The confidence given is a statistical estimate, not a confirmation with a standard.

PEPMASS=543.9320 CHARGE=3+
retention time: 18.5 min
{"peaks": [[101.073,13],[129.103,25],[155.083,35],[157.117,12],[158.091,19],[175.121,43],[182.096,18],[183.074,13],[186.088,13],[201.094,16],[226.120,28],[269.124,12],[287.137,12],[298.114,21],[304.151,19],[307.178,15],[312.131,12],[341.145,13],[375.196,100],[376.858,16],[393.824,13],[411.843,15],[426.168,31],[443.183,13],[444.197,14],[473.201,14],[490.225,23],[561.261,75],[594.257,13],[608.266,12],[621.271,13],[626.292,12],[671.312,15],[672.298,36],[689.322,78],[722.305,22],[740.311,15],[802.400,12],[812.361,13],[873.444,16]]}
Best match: QAEDKANALQADAER
Est. probability: 99%
Chemical formula: C65H108N22O27 | Precursor mass error: -0.8 ppm | Share of listed intensity explained: 55% | Order taken from the database: Q1-N7, A13-E14
Ion assignments: a1 (101.073), y1-17 (158.091), y1 (175.121), b2-18 (182.096), b2-17 (183.074), internal AN (186.088), y2-17 (287.137), y3 (375.196), y4-17 (473.201), y4 (490.225), y5 (561.261), y6-18 (671.312), y6-17 (672.298), y6 (689.322), y7 (802.400), y8 (873.444)

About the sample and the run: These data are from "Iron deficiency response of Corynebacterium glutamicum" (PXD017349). Biological source: Corynebacterium glutamicum ATCC 13032. Recorded for this sample: strain: ATCC 13032; genotype: wild type; material: cells; medium: glucose minimal medium; time: late exponential phase; treatment: regular iron; dose: 36 µM iron. Proteins were digested with trypsin. The experiment used TripleTOF 6600 as its mass spectrometer.